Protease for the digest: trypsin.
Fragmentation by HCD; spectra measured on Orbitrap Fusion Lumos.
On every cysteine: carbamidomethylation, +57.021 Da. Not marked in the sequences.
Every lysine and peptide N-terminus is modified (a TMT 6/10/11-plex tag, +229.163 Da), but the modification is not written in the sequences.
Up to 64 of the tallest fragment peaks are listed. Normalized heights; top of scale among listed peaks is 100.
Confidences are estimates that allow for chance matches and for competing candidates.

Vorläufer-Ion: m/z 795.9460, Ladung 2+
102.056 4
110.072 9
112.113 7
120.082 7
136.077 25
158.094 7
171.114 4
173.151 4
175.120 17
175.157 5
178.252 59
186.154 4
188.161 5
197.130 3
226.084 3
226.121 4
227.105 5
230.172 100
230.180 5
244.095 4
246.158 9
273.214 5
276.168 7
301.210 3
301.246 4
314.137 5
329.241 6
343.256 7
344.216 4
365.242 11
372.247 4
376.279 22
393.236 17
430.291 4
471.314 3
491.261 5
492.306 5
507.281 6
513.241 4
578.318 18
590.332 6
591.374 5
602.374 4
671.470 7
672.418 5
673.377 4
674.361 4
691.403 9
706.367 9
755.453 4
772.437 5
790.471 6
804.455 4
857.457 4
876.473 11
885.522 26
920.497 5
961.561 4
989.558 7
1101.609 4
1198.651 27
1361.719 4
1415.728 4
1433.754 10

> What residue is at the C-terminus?
Arginine, i.e. R.

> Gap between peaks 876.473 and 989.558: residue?
Gap 113.085: leucine or isoleucine (L/I), residue mass 113.084.

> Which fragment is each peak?
y1 +R = 175.120 | y2 +A = 246.158 | y7 = 772.437 | y8 +L = 885.522 | y11 +PTD = 1198.651 | b1 +Y = 393.236 | b4 +PTD = 706.367 | b6 +LG = 876.473 | b7 +L = 989.558 | y1-NH3 = 158.094 | a1 = 365.242 | a7 = 961.561 | int(PTD) = 314.137 | imm(E) = 102.056 | imm(Y) = 136.077 | whole tag = 230.172

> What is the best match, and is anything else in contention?
YPTDLGLLNEAR
Conf.: secure
Runners-up: -

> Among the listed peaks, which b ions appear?
b1, b4, b6 and b7.

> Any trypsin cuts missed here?
Zero missed sites.

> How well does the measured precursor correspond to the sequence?
m/z (calc) = 795.9381; error = +9.9 ppm.

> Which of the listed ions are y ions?
y1, y2, y7, y8 and y11.